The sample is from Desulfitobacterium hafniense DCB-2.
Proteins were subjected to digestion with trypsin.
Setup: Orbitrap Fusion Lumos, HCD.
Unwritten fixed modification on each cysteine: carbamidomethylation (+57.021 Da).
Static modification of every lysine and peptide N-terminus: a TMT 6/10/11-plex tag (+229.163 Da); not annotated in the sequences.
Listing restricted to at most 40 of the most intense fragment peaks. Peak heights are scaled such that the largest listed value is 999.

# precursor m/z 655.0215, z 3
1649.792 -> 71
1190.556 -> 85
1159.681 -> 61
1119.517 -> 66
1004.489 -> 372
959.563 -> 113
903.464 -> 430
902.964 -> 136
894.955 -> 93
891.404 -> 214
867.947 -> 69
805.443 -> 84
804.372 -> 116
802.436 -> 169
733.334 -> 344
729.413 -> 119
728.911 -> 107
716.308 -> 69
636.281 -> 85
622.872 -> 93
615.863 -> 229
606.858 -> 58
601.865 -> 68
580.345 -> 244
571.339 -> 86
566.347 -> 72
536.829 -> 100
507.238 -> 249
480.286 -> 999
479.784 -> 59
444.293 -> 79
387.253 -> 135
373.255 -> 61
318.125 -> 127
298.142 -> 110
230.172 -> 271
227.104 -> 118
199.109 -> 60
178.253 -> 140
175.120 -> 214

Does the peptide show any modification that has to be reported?
None.

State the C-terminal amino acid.
Residue: arginine (R).

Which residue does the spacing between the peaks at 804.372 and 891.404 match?
The distance between the peaks is 87.032, which fits the residue mass of serine (S), 87.032.

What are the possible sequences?
GKEADISAPEATCR [0.99]

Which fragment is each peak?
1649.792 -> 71 [unknown]
1190.556 -> 85 [y11]
1159.681 -> 61 [b7]
1119.517 -> 66 [y10]
1004.489 -> 372 [y9]
959.563 -> 113 [b5]
903.464 -> 430 [unknown]
902.964 -> 136 [unknown]
894.955 -> 93 [unknown]
891.404 -> 214 [y8]
867.947 -> 69 [unknown]
805.443 -> 84 [unknown]
804.372 -> 116 [y7]
802.436 -> 169 [unknown]
733.334 -> 344 [y6]
729.413 -> 119 [b10²⁺ 13C]
728.911 -> 107 [b10²⁺]
716.308 -> 69 [y6-NH3]
636.281 -> 85 [y5]
622.872 -> 93 [unknown]
615.863 -> 229 [b8²⁺]
606.858 -> 58 [b8-H2O²⁺]
601.865 -> 68 [unknown]
580.345 -> 244 [b7²⁺]
571.339 -> 86 [b7-H2O²⁺]
566.347 -> 72 [unknown]
536.829 -> 100 [b6²⁺]
507.238 -> 249 [y4]
480.286 -> 999 [b5²⁺]
479.784 -> 59 [unknown]
444.293 -> 79 [unknown]
387.253 -> 135 [b3²⁺]
373.255 -> 61 [unknown]
318.125 -> 127 [y2-NH3]
298.142 -> 110 [int. APE]
230.172 -> 271 [tag ion]
227.104 -> 118 [int. PE]
199.109 -> 60 [int. PE-CO]
178.253 -> 140 [unknown]
175.120 -> 214 [y1]

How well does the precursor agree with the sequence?
With a calculated m/z of 655.0155, the error comes to +9.2 ppm.

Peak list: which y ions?
y1, y4, y5, y6, y7, y8, y9, y10 and y11.

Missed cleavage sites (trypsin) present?
Count: 1. Location: after K2.

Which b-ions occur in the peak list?
b3, b5, b6, b7, b8 and b10.